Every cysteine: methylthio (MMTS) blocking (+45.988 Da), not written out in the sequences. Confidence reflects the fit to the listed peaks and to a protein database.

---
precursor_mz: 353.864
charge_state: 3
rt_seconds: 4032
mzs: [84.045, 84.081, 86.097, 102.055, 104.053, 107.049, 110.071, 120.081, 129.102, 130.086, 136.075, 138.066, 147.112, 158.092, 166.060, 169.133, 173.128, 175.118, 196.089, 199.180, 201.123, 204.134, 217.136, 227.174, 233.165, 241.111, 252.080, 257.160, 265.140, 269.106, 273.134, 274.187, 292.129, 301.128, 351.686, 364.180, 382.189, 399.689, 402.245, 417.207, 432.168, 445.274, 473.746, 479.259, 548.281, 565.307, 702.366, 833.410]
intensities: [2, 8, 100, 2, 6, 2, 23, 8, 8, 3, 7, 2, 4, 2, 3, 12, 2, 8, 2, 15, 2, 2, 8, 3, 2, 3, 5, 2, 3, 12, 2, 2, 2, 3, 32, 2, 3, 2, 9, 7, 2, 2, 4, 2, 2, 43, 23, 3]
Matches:
1) LLMHYQVR - high, 99%
Modifications: none; Theoretical neutral mass: 1058.5695 Da; Explained intensity: 79%; Bond coverage: 7 of 7; Protein: Multifunctional protein URA2 (URA2, P07259); Taxon: Saccharomyces cerevisiae
Identified fragments: 84.045 = Q-NH3 immonium, 86.097 = L/I immonium, 104.053 = M immonium, 110.071 = H immonium, 136.075 = Y immonium, 158.092 = y1-NH3, 175.118 = y1, 199.180 = a2, 227.174 = b2, 241.111 = MH-CO internal, 257.160 = y2-NH3, 269.106 = MH internal, 273.134 = HY-CO internal, 274.187 = y2, 292.129 = YQ internal, 301.128 = HY internal, 351.686 = y5²⁺, 382.189 = LMH internal, 402.245 = y3, 417.207 = y6²⁺, 432.168 = MHY internal, 473.746 = y7²⁺, 548.281 = y4-NH3, 565.307 = y4, 702.366 = y5, 833.410 = y6

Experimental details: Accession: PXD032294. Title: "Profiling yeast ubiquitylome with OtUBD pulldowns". The specimen is from Saccharomyces cerevisiae. Recorded for this sample: material: whole cell lysate, affinity pulldown eluate; medium: YPD; time: mid-exponential phase. The digestion used trypsin. Spectra were acquired on Q Exactive.